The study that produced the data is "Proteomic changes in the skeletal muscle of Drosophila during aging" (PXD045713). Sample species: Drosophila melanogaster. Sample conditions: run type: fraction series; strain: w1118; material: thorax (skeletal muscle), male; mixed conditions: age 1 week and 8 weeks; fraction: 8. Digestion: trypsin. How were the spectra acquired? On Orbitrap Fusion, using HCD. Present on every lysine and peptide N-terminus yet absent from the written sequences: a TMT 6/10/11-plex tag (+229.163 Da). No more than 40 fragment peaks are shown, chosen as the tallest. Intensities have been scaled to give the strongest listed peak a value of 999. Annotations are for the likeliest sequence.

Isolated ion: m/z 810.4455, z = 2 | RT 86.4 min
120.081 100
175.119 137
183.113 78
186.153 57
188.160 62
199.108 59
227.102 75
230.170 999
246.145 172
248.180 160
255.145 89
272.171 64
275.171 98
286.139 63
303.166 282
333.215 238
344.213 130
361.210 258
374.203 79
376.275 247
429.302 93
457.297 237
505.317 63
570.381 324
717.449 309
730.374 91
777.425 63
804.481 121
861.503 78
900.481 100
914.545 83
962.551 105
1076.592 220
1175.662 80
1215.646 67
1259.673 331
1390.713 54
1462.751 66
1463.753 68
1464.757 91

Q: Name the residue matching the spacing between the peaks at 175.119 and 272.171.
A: The separation is 97.052, consistent with proline (P) at residue mass 97.053.

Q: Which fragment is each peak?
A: 175.119 y1 +R; 272.171 y2 +P; 777.425 y7; 1259.673 y12; 361.210 b1 +M; 730.374 b5; 900.481 b7 +IG; 255.145 y2-NH3; 333.215 a1; 120.081 immonium F; 230.170 whole tag

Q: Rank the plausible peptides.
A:
1. MPTGNIGISFTPR | firm, 99%

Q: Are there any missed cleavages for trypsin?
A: The peptide contains none.

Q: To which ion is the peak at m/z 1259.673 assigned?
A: Peak m/z 1259.673 -> y12: the last 12 residues (PTGNIGISFTPR), charge 1+.

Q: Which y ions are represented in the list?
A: y1, y2, y7 and y12.

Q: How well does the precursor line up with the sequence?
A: Taking 810.4425 as the calculated m/z, the error equals +3.7 ppm.